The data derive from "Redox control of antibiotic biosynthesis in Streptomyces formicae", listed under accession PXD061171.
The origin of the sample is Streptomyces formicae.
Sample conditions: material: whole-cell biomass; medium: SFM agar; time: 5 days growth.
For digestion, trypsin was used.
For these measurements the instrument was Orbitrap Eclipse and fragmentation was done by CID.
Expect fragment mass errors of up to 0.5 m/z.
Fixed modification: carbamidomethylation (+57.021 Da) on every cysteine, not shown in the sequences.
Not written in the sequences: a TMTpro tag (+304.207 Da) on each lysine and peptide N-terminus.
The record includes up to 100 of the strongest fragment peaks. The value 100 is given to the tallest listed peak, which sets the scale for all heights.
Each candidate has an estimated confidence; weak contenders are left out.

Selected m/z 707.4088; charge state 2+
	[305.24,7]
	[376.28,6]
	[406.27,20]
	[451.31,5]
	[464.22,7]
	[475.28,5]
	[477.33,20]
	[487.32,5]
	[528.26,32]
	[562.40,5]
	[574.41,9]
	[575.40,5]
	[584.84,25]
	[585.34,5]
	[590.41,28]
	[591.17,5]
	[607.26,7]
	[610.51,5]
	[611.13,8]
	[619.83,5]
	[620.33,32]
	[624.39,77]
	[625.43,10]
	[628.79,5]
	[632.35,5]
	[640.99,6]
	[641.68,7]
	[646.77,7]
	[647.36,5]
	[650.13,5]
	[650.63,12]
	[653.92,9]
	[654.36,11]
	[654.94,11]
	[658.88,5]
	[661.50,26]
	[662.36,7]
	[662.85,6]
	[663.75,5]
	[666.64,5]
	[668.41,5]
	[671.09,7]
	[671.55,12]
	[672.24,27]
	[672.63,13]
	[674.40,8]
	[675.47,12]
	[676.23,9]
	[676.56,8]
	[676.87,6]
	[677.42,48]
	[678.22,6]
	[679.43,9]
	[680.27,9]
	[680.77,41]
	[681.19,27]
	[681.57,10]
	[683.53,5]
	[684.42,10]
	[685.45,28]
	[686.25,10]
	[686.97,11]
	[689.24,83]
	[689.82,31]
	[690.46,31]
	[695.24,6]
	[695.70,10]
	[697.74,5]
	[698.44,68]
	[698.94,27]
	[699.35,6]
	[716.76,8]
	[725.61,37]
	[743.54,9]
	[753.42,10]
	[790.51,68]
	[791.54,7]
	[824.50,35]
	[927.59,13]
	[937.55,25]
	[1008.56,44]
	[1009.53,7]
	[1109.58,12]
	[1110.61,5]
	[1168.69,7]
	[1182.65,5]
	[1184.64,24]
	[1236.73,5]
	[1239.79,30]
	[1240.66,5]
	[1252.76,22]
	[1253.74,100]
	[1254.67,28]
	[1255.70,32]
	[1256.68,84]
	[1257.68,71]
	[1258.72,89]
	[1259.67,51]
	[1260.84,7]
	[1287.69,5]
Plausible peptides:
  TAIAEHQLAR, probability 99%
Theoretical neutral mass: 1412.8061 Da; Precursor error: -2.1 ppm; Cleavages seen: 8 of 9; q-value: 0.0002
What each peak is: 406.27 [b1] | 477.33 [b2] | 487.32 [y4] | 562.40 [a3] | 584.84 [b8^2] | 590.41 [b3] | 624.39 [y5] | 625.43 [y5 isotope] | 661.50 [b4] | 662.36 [b4 isotope] | 698.44 [parent-18^2] | 753.42 [y6] | 790.51 [b5] | 791.54 [b5 isotope] | 824.50 [y7] | 927.59 [b6] | 937.55 [y8] | 1008.56 [y9] | 1009.53 [y9 isotope] | 1168.69 [b8] | 1239.79 [b9] | 1240.66 [b9 isotope]